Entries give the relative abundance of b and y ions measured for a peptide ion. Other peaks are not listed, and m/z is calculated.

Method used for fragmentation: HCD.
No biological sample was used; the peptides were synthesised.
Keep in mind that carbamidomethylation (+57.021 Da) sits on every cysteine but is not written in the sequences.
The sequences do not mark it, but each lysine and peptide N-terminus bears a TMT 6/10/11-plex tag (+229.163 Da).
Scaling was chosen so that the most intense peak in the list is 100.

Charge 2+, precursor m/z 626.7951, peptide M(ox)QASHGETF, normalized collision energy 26
-----
#1 m=166.086 h=1 y1+
#2 m=267.134 h=10 y2+
#3 m=377.206 h=1 b1+
#4 m=400.700 h=17 b5++
#5 m=429.210 h=22 b6++
#6 m=453.198 h=2 y4+
#7 m=493.732 h=100 b7++
#8 m=505.264 h=2 b2+
#9 m=544.256 h=66 b8++
#10 m=576.301 h=7 b3+
#11 m=590.257 h=10 y5+
#12 m=663.333 h=20 b4+
#13 m=677.289 h=3 y6+
#14 m=800.392 h=15 b5+
#15 m=857.414 h=4 b6+
#16 m=986.456 h=4 b7+
-----

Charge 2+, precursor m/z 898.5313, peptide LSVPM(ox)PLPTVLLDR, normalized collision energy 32
-----
#1 m=175.119 h=35 y1+
#2 m=343.254 h=35 b1+
#3 m=430.286 h=61 b2+
#4 m=529.355 h=100 b3+
#5 m=634.358 h=4 y11++
#6 m=773.443 h=9 b5+
#7 m=813.483 h=13 y7+
#8 m=983.580 h=4 b7+
#9 m=1023.620 h=17 y9+
#10 m=1267.708 h=30 y11+
#11 m=1453.808 h=4 y13+
-----

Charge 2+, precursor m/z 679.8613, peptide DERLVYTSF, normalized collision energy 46
-----
#1 m=166.086 h=79 y1+
#2 m=253.118 h=55 y2+
#3 m=345.197 h=100 b1+
#4 m=372.216 h=24 b4++
#5 m=421.750 h=21 b5++
#6 m=474.240 h=73 b2+
#7 m=503.282 h=9 b6++
#8 m=597.322 h=9 b8++
#9 m=630.341 h=21 b3+
#10 m=743.425 h=9 b4+
#11 m=842.493 h=6 b5+
#12 m=885.483 h=9 y7+
#13 m=1014.525 h=42 y8+
-----

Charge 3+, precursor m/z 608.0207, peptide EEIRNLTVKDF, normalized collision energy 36
-----
#1 m=166.086 h=5 y1+
#2 m=281.113 h=5 y2+
#3 m=359.213 h=25 b1+
#4 m=379.224 h=30 b4++
#5 m=436.245 h=14 b5++
#6 m=488.255 h=89 b2+
#7 m=492.787 h=5 b6++
#8 m=543.311 h=14 b7++
#9 m=592.845 h=11 b8++
#10 m=601.339 h=39 b3+
#11 m=638.371 h=61 y3+
#12 m=667.903 h=100 y9++
#13 m=732.425 h=23 y10++
#14 m=737.440 h=48 y4+
#15 m=757.441 h=5 b4+
#16 m=838.487 h=55 y5+
#17 m=951.571 h=18 y6+
#18 m=984.568 h=5 b6+
#19 m=1065.614 h=25 y7+
#20 m=1085.615 h=5 b7+
#21 m=1184.684 h=9 b8+
-----

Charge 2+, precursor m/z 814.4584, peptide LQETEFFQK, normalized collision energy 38
-----
#1 m=343.254 h=100 b1+
#2 m=376.276 h=82 y1+
#3 m=471.313 h=63 b2+
#4 m=504.334 h=57 y2+
#5 m=600.355 h=64 b3+
#6 m=651.403 h=54 y3+
#7 m=701.403 h=32 b4+
#8 m=798.471 h=50 y4+
#9 m=830.446 h=81 b5+
#10 m=927.514 h=22 y5+
#11 m=977.514 h=54 b6+
#12 m=1028.561 h=34 y6+
#13 m=1124.583 h=30 b7+
#14 m=1157.604 h=19 y7+
#15 m=1252.641 h=17 b8+
#16 m=1285.663 h=24 y8+
-----